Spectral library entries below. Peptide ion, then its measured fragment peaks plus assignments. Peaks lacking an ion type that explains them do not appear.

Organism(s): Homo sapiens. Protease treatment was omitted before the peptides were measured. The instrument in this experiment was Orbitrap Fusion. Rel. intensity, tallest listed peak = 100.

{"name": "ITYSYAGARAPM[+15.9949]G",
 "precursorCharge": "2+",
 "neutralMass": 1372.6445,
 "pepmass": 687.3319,
 "ions": [[136.076, 43, "imm(Y)"], [187.144, 11, "a2"], [197.128, 7, "b2-H2O"], [215.139, 6, "b2"], [251.103, 5, "internal-YS"], [320.126, 12, "y3"], [360.191, 10, "b3-H2O"], [447.225, 9, "b4-H2O"], [611.325, 30, "y7-CH4SO"], [618.302, 7, "y6"], [675.322, 76, "y7"], [682.365, 41, "y8-CH4SO"], [746.361, 100, "y8"], [845.425, 26, "y9-CH4SO"], [909.424, 52, "y9"], [932.458, 32, "y10-CH4SO"], [996.460, 86, "y10"], [1095.516, 28, "y11-CH4SO"], [1159.518, 45, "y11"]]}
Conf.: 0.99